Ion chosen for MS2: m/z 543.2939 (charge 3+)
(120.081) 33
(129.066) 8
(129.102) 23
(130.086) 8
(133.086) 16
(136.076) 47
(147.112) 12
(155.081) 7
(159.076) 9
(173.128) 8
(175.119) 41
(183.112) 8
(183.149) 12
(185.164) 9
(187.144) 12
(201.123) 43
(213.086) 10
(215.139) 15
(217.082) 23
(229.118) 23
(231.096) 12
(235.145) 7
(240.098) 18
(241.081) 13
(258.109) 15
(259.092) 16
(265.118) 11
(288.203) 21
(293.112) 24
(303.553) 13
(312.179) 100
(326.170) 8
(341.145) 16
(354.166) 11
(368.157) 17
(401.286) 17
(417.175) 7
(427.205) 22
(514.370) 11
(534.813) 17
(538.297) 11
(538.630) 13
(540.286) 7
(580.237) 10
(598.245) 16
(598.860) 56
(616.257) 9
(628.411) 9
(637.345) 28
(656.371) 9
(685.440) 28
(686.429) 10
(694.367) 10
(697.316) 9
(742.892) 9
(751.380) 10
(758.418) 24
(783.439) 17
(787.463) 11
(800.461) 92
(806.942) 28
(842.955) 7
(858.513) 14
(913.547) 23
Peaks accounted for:
y1 +R: 175.119
y2 +I: 288.203
y3 +I: 401.286
y4 +L: 514.370
y5 +N: 628.411
y6 +G: 685.440
y7 +D: 800.461
y8 +L: 913.547
b2 +EQ: 258.109
b5 +QET: 616.257
y7-NH3: 783.439
b2-H2O: 240.098
b2-NH3: 241.081
b3-H2O: 368.157
b5-H2O: 598.245
b6-H2O: 697.316
ID: EQQETVLDGNLIIR, 99%
Chemical formula: C69H118N20O25
Mass error: +1.3 ppm
Matched intensity: 29%
Protein match: Inter-alpha-trypsin inhibitor heavy chain H4 (ITIH4, Q14624)
Location: 227-240
Protein's organism: Homo sapiens
Observed mass: 1626.860 Da
Peptide ends: one end was not made by the enzyme
Residues whose order the peaks leave open: E1-Q2, Q3-T5

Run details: The biological source of the sample is Homo sapiens. Human aortic valve leaflets from heart transplant donors (controls) and from patients with calcific aortic valve disease, the latter split into noncalcified and calcified regions, were profiled by extracellular matrix proteomics to study hyalectan remodelling. This dataset holds the guanidine hydrochloride (core matrisome) extracts. Sample conditions: material: aortic valve leaflet; extract: 4 M guanidine hydrochloride extract (core matrisome), deglycosylated. Protein digestion was performed with trypsin. Fragmentation: HCD; instrument: Q Exactive HF.